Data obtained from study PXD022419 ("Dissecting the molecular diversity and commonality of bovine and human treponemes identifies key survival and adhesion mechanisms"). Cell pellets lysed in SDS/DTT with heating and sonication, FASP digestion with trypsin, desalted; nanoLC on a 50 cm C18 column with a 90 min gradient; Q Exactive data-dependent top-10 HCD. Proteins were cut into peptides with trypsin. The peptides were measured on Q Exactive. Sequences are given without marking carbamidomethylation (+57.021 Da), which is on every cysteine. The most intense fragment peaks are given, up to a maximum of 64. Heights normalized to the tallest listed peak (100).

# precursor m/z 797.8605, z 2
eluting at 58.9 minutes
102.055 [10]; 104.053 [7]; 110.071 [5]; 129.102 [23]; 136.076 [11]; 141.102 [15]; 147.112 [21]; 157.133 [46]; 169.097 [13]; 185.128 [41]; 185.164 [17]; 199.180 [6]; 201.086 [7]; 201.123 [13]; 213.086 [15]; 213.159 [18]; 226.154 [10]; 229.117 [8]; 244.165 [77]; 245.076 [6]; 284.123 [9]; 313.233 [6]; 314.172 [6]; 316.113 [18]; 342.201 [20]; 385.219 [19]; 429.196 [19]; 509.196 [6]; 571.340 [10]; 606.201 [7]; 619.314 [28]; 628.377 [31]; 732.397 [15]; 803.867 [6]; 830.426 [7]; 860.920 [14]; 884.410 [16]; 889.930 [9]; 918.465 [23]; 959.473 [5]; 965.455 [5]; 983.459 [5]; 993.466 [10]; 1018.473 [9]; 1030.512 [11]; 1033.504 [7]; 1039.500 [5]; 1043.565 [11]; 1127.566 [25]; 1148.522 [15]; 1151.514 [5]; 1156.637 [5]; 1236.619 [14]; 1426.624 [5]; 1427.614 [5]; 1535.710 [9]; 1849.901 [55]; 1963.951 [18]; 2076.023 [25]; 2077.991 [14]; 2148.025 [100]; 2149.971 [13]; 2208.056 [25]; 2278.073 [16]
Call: APDYDDWITATGGGR (0.90)
Explained intensity: 11%; Bond coverage: 6 of 14; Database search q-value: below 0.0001; From protein: Aspartate--ammonia ligase (asnA, A0AA87TEU9); Neutral mass: 1593.706 Da
Marked peaks:
102.055 [10] unknown; 104.053 [7] unknown; 110.071 [5] unknown; 129.102 [23] unknown; 136.076 [11] immonium Y; 141.102 [15] a2; 147.112 [21] unknown; 157.133 [46] unknown; 169.097 [13] b2; 185.128 [41] unknown; 185.164 [17] unknown; 199.180 [6] unknown; 201.086 [7] unknown; 201.123 [13] unknown; 213.086 [15] unknown; 213.159 [18] unknown; 226.154 [10] unknown; 229.117 [8] unknown; 244.165 [77] unknown; 245.076 [6] unknown; 284.123 [9] b3; 313.233 [6] unknown; 314.172 [6] unknown; 316.113 [18] unknown; 342.201 [20] unknown; 385.219 [19] unknown; 429.196 [19] unknown; 509.196 [6] unknown; 571.340 [10] unknown; 606.201 [7] unknown; 619.314 [28] y7; 628.377 [31] unknown; 732.397 [15] y8; 803.867 [6] unknown; 830.426 [7] unknown; 860.920 [14] unknown; 884.410 [16] unknown; 889.930 [9] unknown; 918.465 [23] unknown; 959.473 [5] unknown; 965.455 [5] unknown; 983.459 [5] unknown; 993.466 [10] unknown; 1018.473 [9] unknown; 1030.512 [11] unknown; 1033.504 [7] y10; 1039.500 [5] unknown; 1043.565 [11] unknown; 1127.566 [25] unknown; 1148.522 [15] y11; 1151.514 [5] unknown; 1156.637 [5] unknown; 1236.619 [14] unknown; 1426.624 [5] y13; 1427.614 [5] unknown; 1535.710 [9] unknown; 1849.901 [55] unknown; 1963.951 [18] unknown; 2076.023 [25] unknown; 2077.991 [14] unknown; 2148.025 [100] unknown; 2149.971 [13] unknown; 2208.056 [25] unknown; 2278.073 [16] unknown